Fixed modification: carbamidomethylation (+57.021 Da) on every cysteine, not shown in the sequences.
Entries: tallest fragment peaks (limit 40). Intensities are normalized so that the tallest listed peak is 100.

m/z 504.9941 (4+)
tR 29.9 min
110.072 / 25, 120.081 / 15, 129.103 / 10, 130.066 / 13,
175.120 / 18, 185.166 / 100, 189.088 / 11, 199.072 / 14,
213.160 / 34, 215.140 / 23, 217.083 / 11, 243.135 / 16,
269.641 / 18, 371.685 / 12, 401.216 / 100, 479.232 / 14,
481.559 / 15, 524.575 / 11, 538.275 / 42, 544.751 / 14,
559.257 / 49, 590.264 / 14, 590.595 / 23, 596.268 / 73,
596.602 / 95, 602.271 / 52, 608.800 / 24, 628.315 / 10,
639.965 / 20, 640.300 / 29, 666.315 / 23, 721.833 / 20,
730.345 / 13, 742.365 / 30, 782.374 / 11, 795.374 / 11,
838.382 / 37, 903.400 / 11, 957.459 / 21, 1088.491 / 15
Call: VLESEQDKMSQGFHPER 99%
Molecular formula: C85H133N25O30S | Intensity explained: 73% | Bonds covered: 12 of 16 | Species: Homo sapiens | Order not fixed by the main ion series: S4-E5, S10-Q11, G12-F13, P15-E16
Assignments: 110.072 imm(H) | 120.081 imm(F) | 175.120 y1 | 185.166 a2 | 189.088 internal-ES-CO | 199.072 internal-ES-H2O | 213.160 b2 | 215.140 internal-LE-CO | 217.083 internal-ES | 243.135 internal-LE | 269.641 y4(2+) | 371.685 y6(2+) | 401.216 y3 | 479.232 y8(2+) | 538.275 y4 | 544.751 y9(2+) | 559.257 y14(3+) | 602.271 y15(3+) | 608.800 y10(2+) | 639.965 y16(3+) | 640.300 y16(3+) isotope | 666.315 y11(2+) | 721.833 y12-NH3(2+) | 730.345 y12(2+) | 742.365 y6 | 838.382 y14(2+) | 957.459 y8 | 1088.491 y9

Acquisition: Sample: Homo sapiens. The sample was digested using trypsin. The method of fragmentation was HCD.